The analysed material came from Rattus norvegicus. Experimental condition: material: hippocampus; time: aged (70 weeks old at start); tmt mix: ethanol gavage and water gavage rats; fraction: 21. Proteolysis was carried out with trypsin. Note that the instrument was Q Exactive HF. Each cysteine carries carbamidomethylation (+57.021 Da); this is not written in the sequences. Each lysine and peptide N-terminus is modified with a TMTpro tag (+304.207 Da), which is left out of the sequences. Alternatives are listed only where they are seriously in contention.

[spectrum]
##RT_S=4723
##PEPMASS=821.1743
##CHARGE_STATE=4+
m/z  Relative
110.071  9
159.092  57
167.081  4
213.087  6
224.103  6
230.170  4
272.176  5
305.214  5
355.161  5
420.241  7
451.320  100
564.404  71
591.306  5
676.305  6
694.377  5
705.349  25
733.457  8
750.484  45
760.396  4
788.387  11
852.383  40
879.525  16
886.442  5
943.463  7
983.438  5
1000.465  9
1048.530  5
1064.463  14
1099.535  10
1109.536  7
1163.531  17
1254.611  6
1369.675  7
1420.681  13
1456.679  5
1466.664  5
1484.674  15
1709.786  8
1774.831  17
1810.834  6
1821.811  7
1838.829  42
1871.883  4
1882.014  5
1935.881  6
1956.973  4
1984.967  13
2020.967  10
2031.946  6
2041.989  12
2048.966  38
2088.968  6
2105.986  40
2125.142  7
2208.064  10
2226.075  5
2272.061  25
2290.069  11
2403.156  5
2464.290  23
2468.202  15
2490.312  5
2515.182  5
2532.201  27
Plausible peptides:
1. DNGNM(ox)PDVPSHPQEPLGPSLEWLK: low
2. DNGNM(ox)PDVPSHPQEPLGPSLEWIK: low
I/L variants: identical fragment masses.
Observed mass: 3280.668 Da
Labelled peaks (best match): y1 (451.320) | y2 (564.404) | W immonium (159.092) | y3 (750.484) | b14 (1838.829) | b5 (852.383) | b17 (2105.986) | b16 (2048.966) | b21 (2532.201) | b4 (705.349) | b19-H2O (2272.061) | b14-CH4SO (1774.831) | b8 (1163.531) | y4 (879.525) | b21-CH4SO (2468.202) | b11 (1484.674) | b7 (1064.463) | b11-CH4SO (1420.681) | b16-CH4SO (1984.967) | b17-CH4SO (2041.989) | b19 (2290.069) | b5-CH4SO (788.387) | b8-CH4SO (1099.535) | a16 (2020.967) | b7-CH4SO (1000.465) | H immonium (110.071) | y3-NH3 (733.457) | b13 (1709.786) | b1 (420.241) | b14-NH3 (1821.811) | b17-NH3 (2088.968) | b15 (1935.881) | a14 (1810.834) | int PSHPQE (676.305) | b16-NH3 (2031.946) | int PD (213.087) | b3 (591.306) | b19-CH4SO (2226.075) | cleaved tag (305.214) | b11-H2O (1466.664) | b21-NH3 (2515.182) | b20 (2403.156) | a11 (1456.679) | int PQE (355.161) | b15-CH4SO (1871.883)